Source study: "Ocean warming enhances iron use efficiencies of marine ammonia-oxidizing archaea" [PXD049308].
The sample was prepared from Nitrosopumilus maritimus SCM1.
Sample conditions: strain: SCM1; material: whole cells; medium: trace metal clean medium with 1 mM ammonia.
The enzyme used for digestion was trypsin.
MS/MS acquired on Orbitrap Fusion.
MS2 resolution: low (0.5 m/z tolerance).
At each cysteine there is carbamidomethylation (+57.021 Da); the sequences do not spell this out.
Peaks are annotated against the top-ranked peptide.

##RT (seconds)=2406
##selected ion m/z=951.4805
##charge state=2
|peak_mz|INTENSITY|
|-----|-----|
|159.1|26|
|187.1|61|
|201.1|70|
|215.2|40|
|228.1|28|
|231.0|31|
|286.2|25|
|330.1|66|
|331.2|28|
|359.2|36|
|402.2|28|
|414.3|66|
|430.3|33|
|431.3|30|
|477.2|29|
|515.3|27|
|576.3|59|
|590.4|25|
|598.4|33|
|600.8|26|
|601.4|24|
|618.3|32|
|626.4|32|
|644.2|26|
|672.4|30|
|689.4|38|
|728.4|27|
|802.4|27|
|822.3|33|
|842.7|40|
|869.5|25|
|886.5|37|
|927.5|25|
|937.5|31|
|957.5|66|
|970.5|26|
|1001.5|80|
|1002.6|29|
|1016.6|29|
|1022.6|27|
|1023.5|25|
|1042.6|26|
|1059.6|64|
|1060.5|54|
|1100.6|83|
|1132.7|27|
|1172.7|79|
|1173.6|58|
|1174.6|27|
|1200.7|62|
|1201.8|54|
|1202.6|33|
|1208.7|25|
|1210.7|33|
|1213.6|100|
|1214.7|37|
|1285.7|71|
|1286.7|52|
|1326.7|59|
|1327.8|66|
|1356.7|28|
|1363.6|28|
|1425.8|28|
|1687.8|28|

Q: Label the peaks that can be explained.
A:
mz,ion
414.3,y4
886.5,y8
1001.5,y9
1100.6,y10
1213.6,y11
1326.7,y12
1425.8,y13
201.1,b2
330.1,b3
477.2,b4
576.3,b5
689.4,b6
802.4,b7
1016.6,b9
869.5,y8-NH3
1356.7,b12-H2O
1002.6,y9 iso1
1214.7,y11 iso1

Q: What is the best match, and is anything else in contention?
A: AEEFVILVDENDNPIGK, almost certain

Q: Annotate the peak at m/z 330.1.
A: m/z 330.1 is due to b3, that is, the first 3 residues (AEE), charge 1+.

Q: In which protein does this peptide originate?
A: isopentenyl-diphosphate Delta-isomerase (Nmar_0313, A9A425), residues 2 to 18.

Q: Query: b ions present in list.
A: b2, b3, b4, b5, b6, b7 and b9.

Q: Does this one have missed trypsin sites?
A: None were missed.